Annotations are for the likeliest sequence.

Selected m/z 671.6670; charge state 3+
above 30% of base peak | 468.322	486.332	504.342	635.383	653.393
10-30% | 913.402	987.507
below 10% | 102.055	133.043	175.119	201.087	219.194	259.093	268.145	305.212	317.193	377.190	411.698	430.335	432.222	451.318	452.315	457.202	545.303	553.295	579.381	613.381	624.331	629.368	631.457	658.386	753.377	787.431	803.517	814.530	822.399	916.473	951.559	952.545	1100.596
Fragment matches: 102.055 imm E; 133.043 imm C(cam); 175.119 y1; 305.212 whole tag; 317.193 y3; 432.222 y4; 545.303 y5; 553.295 b2; 624.331 b3; 658.386 y6; 753.377 b4; 787.431 y7; 913.402 b5; 916.473 y8; 987.507 y9; 1100.596 y10
Hits:
* [+304.2054]-TM[+15.9949]AEC[+57.0215]LAEELIN[+0.9840]AAR (0.99)
PTMs: an iTRAQ 8-plex tag on the N-terminus, oxidation on M2, carbamidomethylation on C5 and deamidation on N12
Calculated monoisotopic mass: 2011.9861 Da
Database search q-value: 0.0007
Protein: Small ribosomal subunit protein uS7 domain-containing protein (PHATRDRAFT_29097, B7G544)
Species: Phaeodactylum tricornutum
Order not shown by the fragments: T1-M2

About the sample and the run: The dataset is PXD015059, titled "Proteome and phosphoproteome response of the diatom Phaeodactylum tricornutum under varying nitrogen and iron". The sample was obtained from Phaeodactylum tricornutum. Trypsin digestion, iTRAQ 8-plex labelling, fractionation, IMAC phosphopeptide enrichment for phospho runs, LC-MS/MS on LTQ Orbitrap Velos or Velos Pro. Sample conditions: material: cells. Peptides were generated by digestion with trypsin. Measured on LTQ Orbitrap Velos.